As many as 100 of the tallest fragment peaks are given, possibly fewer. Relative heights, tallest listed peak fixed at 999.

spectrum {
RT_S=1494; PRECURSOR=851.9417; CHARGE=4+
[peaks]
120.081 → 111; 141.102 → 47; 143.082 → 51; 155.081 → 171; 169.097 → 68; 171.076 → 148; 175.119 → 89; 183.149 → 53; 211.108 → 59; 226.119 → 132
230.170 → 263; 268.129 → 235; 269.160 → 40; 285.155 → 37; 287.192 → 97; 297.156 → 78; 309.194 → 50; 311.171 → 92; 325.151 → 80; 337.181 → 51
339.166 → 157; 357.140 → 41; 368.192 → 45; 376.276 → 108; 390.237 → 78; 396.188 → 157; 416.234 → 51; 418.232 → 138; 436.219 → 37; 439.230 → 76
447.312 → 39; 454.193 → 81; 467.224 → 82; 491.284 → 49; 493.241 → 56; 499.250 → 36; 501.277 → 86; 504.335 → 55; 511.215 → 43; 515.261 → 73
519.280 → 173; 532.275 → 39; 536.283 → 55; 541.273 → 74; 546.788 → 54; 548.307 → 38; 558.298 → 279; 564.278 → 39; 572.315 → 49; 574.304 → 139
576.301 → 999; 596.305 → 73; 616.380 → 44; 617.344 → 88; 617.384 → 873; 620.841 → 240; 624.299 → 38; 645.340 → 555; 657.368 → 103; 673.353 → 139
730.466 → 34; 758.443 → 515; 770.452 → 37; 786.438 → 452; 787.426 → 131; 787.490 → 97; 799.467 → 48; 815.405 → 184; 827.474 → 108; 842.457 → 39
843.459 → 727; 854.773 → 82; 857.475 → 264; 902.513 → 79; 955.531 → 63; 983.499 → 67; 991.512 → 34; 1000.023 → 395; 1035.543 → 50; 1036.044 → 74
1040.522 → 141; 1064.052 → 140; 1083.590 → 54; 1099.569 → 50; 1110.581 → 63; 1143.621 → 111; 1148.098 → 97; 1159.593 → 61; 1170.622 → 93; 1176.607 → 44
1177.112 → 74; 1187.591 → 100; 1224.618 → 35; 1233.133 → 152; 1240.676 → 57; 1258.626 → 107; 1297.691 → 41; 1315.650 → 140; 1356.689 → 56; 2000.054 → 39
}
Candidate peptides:
1. [+229.1629]-GMTGPIGPP[+15.9949]GPAGAP[+15.9949]GDK[+229.1629]GESGAQGLVGPTGAR (0.75)
Ions assigned:
141.102,int. PA-28
143.082,int. P[+15.9949]G-28
155.081,int. GP
169.097,int. PA
171.076,int. P[+15.9949]G
175.119,y1
211.108,int. PP[+15.9949]
226.119,int. GPA
230.170,tag ion
268.129,int. GPP[+15.9949]
287.192,b1
297.156,int. PAGA
325.151,int. GPP[+15.9949]G
339.166,int. P[+15.9949]GPA
357.140,int. AP[+15.9949]GD
390.237,a2
396.188,int. P[+15.9949]GPAG
418.232,b2
436.219,int. PP[+15.9949]GPA
467.224,int. P[+15.9949]GPAGA
491.284,a3
493.241,int. PP[+15.9949]GPAG
501.277,y5
519.280,b3
541.273,y6-17
548.307,a4
558.298,y6
576.301,b4
657.368,y7
673.353,b5
758.443,a6
770.452,y8
786.438,b6
827.474,y9
843.459,b7
854.773,y26(3+)
857.475,y16(2+)
955.531,y10
991.512,y19-17(2+)
1000.023,y19(2+)
1035.543,y20(2+)
1036.044,y20(2+) M+1
1064.052,y21(2+)
1083.590,y12
1099.569,y22(2+)
1110.581,b10
1148.098,y23(2+)
1170.622,y13
1176.607,y24(2+)
1177.112,y24(2+) M+1
1224.618,y25-17(2+)
1233.133,y25(2+)
1356.689,y15

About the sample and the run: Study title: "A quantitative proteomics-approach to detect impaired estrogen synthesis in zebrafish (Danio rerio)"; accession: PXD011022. Sample from Danio rerio. The sample: material: testis; time: 21 days exposure. Protease for the digest: trypsin. Spectra were acquired on Q Exactive.